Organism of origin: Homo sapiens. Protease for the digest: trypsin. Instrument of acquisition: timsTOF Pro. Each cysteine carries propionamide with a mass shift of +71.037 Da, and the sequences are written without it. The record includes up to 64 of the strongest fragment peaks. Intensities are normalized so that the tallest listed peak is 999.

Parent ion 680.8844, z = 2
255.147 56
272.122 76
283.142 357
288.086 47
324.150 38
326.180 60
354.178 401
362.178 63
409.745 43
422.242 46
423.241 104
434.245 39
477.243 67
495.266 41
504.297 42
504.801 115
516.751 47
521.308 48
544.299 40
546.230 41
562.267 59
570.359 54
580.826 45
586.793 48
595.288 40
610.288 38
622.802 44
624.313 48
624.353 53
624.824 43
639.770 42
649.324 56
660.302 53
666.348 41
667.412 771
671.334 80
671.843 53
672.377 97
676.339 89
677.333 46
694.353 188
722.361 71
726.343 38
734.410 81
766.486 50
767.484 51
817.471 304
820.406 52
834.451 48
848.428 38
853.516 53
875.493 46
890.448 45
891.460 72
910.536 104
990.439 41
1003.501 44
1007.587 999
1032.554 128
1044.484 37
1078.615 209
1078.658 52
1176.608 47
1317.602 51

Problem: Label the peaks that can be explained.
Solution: y(6) 570.359, y(7) +P 667.412, y(8) +V 766.486, y(9) +S 853.516, y(10) +G 910.536, y(11) +P 1007.587, y(11) 2+ 504.297, y(12) +A 1078.615, b(3) +PGQ 283.142, b(4) +A 354.178, b(7) +PGS 595.288, b(8) +V 694.353, b(10) +PG 848.428, b(8)-H2O 676.339, b(8)-NH3 677.333, a(3) 255.147, a(4) 326.180, p-NH3 2+ 672.377, internal-PGPGL 422.242, internal-PGPGLV 521.308

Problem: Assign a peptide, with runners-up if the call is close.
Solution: PGQAPGSVPGPGLVK
Estimated probability: 99%